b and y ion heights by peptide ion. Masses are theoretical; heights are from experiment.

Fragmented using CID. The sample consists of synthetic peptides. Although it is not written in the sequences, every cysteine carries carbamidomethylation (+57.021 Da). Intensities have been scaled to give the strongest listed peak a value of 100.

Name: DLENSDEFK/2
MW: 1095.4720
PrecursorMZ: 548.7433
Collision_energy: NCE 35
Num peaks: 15
229.1183 33 b2
294.1812 12 y2
358.1609 15 b3
423.2238 4 y3
434.6878 7 y7++
472.2038 6 b4
491.2298 8 y8++
538.2507 9 y4
559.2358 4 b5
625.2828 19 y5
674.2628 3 b6
739.3257 65 y6
803.3054 6 b7
868.3683 100 y7
950.3738 7 b8

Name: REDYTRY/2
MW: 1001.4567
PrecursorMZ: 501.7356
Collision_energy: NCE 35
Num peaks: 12
182.0812 10 y1
286.1510 9 b2
338.1823 3 y2
401.1779 100 b3
411.1987 63 b6++
439.2299 14 y3
564.2413 15 b4
602.2933 92 y4
665.2889 14 b5
717.3203 14 y5
821.3900 5 b6
846.3629 12 y6

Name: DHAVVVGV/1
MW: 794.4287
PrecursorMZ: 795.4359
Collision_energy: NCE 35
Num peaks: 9
253.0931 4 b2
324.1302 15 b3
423.1987 30 b4
472.3130 1 y5
522.2671 61 b5
543.3501 1 y6
621.3355 100 b6
678.3569 28 b7
680.4090 3 y7